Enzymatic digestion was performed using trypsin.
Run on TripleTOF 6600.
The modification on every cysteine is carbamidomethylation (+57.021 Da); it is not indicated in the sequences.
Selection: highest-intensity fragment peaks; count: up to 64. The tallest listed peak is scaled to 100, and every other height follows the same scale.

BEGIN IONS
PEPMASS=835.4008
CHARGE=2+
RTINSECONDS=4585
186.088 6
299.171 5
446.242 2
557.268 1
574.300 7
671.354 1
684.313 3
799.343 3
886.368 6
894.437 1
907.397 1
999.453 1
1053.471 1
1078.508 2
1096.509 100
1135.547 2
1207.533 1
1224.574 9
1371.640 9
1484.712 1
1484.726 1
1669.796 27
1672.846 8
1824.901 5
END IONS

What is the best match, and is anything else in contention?
1) GQLFQPLSDNYTMR [0.99]

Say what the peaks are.
b2 (186.088); b3 (299.171); b4 (446.242); b5-NH3 (557.268); b5 (574.300); b6 (671.354); y5 (684.313); y6 (799.343); y7 (886.368); y8 (999.453); y9-H2O (1078.508); y9 (1096.509); y10-NH3 (1207.533); y10 (1224.574); y11 (1371.640); y12 (1484.726); parent (1669.796)

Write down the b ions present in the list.
b2, b3, b4, b5 and b6.

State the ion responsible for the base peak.
It is y9 at m/z 1096.509: the last 9 residues (PLSDNYTMR), charge 1+.

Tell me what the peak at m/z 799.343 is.
The peak at m/z 799.343 is the ion y6, which here means the last 6 residues (DNYTMR), charge 1+.